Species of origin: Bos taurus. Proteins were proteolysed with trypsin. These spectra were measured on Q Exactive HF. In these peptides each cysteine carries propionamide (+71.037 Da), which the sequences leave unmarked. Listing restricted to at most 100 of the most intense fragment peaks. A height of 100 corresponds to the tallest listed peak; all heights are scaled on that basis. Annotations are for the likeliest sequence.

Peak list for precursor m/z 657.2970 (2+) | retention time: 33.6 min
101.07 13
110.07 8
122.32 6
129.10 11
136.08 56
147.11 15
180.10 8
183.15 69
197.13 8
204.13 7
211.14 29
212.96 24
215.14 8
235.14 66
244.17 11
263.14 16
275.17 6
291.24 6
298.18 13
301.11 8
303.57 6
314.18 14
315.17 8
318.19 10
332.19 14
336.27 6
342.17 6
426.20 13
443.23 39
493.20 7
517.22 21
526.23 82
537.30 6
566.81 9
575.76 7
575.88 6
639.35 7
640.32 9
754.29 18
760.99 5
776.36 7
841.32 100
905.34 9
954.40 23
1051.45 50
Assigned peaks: 147.11 y1+ +K; 493.20 y4+ +CGD; 754.29 y6+ +SC; 841.32 y7+ +S; 954.40 y8+ +L; 1051.45 y9+ +P; 526.23 y9++; 263.14 b2+ +VY; 129.10 y1-H2O+; 517.22 y9-H2O++; 235.14 a2+; 183.15 int. PL-CO; 211.14 int. PL; 298.18 int. PLS; 136.08 imm(Y)
Assignment: VYPLSSCCGDK, 99%
Modifications: only the fixed ones
Formula: C55H88N14O19S2
Monoisotopic mass: 1312.5792 Da
Precursor mass error: +0.2 ppm
Intensity explained: 66%
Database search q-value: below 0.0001
From protein: Ig-like domain-containing protein (A0A3Q1M3L6)
Protein positions: 34-44
Taxon: Bos taurus